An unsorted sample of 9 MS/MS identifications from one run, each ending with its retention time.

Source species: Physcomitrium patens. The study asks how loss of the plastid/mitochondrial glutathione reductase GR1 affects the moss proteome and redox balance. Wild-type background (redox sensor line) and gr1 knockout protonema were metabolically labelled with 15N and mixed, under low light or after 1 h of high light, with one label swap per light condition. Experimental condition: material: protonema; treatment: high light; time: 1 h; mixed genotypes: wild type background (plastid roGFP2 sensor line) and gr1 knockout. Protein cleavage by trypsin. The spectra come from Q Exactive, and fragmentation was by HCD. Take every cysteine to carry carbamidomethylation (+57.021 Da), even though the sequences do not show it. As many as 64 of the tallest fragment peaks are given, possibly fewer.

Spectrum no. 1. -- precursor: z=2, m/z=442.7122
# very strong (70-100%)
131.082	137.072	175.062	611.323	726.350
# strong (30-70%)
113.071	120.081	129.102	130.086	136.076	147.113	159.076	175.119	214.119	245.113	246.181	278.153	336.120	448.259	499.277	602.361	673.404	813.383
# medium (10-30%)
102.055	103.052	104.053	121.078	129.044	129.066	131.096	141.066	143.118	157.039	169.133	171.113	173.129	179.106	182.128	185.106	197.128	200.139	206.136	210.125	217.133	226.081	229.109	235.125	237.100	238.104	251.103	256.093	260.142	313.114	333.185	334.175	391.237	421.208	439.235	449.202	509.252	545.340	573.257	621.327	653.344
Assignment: ASDYGLMK [99%]
Fragment assignments: y1 (147.113) | y2 (278.153) | y3 (391.237) | y4 (448.259) | y5 (611.323) | y6 (726.350) | y7 (813.383) | b2 (159.076) | y1-H2O (129.102) | y1-NH3 (130.086) | y2-H2O (260.142) | b2-H2O (141.066) | b3-H2O (256.093) | a2 (131.082) | int YGL (334.175) | int DYG (336.120) | int DYGL (449.202) | imm(M) (104.053) | imm(Y) (136.076)
Retention time: 71.1 min

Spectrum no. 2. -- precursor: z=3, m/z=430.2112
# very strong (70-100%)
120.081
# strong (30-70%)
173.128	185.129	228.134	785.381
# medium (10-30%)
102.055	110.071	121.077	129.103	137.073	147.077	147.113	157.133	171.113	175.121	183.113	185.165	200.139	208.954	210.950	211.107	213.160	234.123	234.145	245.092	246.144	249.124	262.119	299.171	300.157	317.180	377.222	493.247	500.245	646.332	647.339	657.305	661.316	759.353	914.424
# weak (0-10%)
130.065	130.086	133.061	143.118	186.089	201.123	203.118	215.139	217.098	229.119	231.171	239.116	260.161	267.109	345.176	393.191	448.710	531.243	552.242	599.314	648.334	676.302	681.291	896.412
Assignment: LNFEGEVHESK [99%]
Fragment assignments: y1 (147.113) | y2 (234.145) | y4 (500.245) | y5 (599.314) | y5++ (300.157) | y7 (785.381) | y7++ (393.191) | y8 (914.424) | y9++ (531.243) | b2 (228.134) | y1-H2O (129.103) | y1-NH3 (130.086) | y3-H2O (345.176) | y8-H2O (896.412) | y8-H2O++ (448.710) | b2-NH3 (211.107) | a2 (200.139) | imm(E) (102.055) | imm(H) (110.071) | imm(F) (120.081)
Retention time: 68.5 min

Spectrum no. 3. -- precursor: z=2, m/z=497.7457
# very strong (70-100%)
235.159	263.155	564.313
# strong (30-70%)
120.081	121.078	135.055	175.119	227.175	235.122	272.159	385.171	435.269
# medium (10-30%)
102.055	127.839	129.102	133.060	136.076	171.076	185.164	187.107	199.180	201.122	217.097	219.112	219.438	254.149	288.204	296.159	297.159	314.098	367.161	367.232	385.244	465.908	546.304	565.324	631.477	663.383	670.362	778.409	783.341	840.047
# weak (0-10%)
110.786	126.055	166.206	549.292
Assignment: ESDVEFLR [99%]
Fragment assignments: y1 (175.119) | y2 (288.204) | y3 (435.269) | y4 (564.313) | y5 (663.383) | y6 (778.409) | y4-H2O (546.304) | b3-H2O (314.098) | a1 (102.055) | imm(F) (120.081)
Retention time: 102.1 min

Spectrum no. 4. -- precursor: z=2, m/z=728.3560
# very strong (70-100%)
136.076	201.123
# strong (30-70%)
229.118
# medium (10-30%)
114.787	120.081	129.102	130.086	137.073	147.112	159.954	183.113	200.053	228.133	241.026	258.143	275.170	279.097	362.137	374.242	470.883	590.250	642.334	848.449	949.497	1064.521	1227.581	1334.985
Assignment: EVYDTMETIVQK [99%]
Fragment assignments: y1 (147.112) | y2 (275.170) | y3 (374.242) | y7 (848.449) | y8 (949.497) | y9 (1064.521) | y10 (1227.581) | b2 (229.118) | y1-H2O (129.102) | y1-NH3 (130.086) | y2-NH3 (258.143) | b5-H2O (590.250) | a2 (201.123) | int VQ (228.133) | int YD (279.097) | int TME (362.137) | imm(Y) (136.076)
Retention time: 130.0 min

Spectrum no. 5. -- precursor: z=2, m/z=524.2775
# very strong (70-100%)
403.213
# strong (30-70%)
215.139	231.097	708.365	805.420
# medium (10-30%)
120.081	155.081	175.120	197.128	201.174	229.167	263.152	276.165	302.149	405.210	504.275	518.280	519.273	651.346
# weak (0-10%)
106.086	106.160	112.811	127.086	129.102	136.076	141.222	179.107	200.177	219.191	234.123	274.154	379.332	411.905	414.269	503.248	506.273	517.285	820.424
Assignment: ELPGFVETR [99%]
Fragment assignments: y1 (175.120) | y2 (276.165) | y3 (405.210) | y4 (504.275) | y5 (651.346) | y6 (708.365) | y7 (805.420) | y7++ (403.213) | a2 (215.139) | int PG-CO (127.086) | int PG (155.081) | int ET (231.097) | int PGF (302.149) | imm(F) (120.081)
Retention time: 112.7 min

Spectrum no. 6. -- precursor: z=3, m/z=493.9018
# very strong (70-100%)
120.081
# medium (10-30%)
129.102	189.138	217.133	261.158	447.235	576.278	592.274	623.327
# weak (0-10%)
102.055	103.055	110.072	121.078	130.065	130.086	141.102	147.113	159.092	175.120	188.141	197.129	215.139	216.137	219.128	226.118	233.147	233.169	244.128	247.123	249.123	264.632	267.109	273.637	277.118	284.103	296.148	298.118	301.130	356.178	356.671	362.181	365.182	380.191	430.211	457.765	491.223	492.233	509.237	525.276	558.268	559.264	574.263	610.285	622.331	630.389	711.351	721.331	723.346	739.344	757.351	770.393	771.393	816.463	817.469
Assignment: ELHETFFEWNK [99%]
Fragment assignments: y1 (147.113) | y2 (261.158) | y3 (447.235) | y4 (576.278) | y5 (723.346) | y5++ (362.181) | b3 (380.191) | b4 (509.237) | b5 (610.285) | b6 (757.351) | y1-H2O (129.102) | y1-NH3 (130.086) | y2-NH3 (244.128) | y3-NH3 (430.211) | y4-H2O (558.268) | b4-H2O (491.223) | b5-H2O (592.274) | b6-H2O (739.344) | a1 (102.055) | a2 (215.139) | int TF (249.123) | int HE (267.109) | int FE (277.118) | int WN (301.130) | imm(H) (110.072) | imm(F) (120.081) | imm(W) (159.092)
Retention time: 131.7 min

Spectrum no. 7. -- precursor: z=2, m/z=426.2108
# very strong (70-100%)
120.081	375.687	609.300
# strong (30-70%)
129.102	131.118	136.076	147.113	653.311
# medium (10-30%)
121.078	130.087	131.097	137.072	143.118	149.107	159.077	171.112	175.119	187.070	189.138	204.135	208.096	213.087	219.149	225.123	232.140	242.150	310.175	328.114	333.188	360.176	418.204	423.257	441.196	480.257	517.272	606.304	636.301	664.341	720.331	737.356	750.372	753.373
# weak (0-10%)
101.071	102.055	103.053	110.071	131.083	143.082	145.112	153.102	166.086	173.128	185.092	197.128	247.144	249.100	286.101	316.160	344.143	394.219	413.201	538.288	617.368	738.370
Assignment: TPDDLYK [99%]
Fragment assignments: y1 (147.113) | y2 (310.175) | y3 (423.257) | y4 (538.288) | y5 (653.311) | y6 (750.372) | y6++ (375.687) | y1-H2O (129.102) | y1-NH3 (130.087) | a2 (171.112) | int PDD (328.114) | int DDL (344.143) | int PDDL (441.196) | imm(Y) (136.076)
Further peaks fit a co-eluting peptide: LQEFTGR, 2+, precursor 425.72. Ions: y1 (175.119) | y2 (232.140) | b2 (242.150) | y3 (333.188) | y4 (480.257) | y5 (609.300) | y6 (737.356)
Retention time: 55.5 min

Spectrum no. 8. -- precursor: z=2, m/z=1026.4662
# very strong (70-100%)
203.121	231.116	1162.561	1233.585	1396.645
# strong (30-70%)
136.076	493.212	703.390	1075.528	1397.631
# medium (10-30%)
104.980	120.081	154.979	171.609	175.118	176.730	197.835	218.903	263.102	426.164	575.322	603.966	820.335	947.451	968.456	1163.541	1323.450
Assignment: MVFDYYASGAEDQWTLR [99%]
Fragment assignments: y1 (175.118) | y4 (575.322) | y5 (703.390) | y7 (947.451) | y9 (1075.528) | y10 (1162.561) | y11 (1233.585) | y12 (1396.645) | b2 (231.116) | b4 (493.212) | a2 (203.121) | int FD (263.102) | int FDY (426.164) | imm(F) (120.081) | imm(Y) (136.076)
Retention time: 164.7 min

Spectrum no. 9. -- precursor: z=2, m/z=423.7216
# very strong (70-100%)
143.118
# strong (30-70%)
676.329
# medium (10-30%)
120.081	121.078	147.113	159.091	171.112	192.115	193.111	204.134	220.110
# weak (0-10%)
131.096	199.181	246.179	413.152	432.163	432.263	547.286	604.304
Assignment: GIEDWVK [99%]
Fragment assignments: y1 (147.113) | y2 (246.179) | y3 (432.263) | y4 (547.286) | y5 (676.329) | b2 (171.112) | a2 (143.118) | imm(W) (159.091)
Retention time: 117.5 min